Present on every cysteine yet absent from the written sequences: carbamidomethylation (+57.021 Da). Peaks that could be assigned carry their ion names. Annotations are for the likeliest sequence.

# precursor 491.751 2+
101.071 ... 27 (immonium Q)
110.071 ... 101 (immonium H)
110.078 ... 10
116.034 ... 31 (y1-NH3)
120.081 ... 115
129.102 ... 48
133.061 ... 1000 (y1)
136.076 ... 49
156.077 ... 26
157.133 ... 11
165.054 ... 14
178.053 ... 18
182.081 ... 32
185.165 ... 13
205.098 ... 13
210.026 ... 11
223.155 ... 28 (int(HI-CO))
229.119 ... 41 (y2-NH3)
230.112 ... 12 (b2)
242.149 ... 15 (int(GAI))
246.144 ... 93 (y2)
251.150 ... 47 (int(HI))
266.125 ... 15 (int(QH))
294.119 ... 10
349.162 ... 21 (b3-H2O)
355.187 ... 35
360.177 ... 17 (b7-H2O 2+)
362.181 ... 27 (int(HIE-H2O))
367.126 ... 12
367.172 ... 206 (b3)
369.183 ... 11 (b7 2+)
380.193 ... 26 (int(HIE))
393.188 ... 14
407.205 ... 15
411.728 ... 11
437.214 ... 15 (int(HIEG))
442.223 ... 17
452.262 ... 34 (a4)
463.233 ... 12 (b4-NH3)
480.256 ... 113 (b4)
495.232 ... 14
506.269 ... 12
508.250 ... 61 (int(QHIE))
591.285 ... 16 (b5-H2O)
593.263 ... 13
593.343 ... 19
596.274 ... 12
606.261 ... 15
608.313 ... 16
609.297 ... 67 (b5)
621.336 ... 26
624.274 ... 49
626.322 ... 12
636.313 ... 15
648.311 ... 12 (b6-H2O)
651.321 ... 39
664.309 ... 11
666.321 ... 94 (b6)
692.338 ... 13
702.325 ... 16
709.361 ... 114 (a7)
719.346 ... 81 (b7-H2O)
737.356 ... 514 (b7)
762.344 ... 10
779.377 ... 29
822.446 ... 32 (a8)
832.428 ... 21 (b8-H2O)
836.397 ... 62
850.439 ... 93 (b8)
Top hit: TQHIEGAIN
Est. probability: 0.99
Elemental formula: C41H67N13O15; Calculated monoisotopic mass: 981.4880 Da; Share of listed intensity explained: 78%; Protein: Sarcosine dehydrogenase, mitochondrial (SARDH, Q9UL12); Location: 358-366; Taxon: Homo sapiens; Observed mass: 981.487 Da

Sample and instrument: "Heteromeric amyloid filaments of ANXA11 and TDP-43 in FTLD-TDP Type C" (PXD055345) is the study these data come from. organism=Homo sapiens. Recorded for this sample: material: prefrontal cortex, sarkosyl-insoluble filament extract; clinical group: FTLD-TDP type C; extract: sarkosyl-insoluble, chymotrypsin digest; fraction: 1. Proteins were subjected to digestion with chymotrypsin. Fragmentation by HCD; spectra measured on Q Exactive Plus.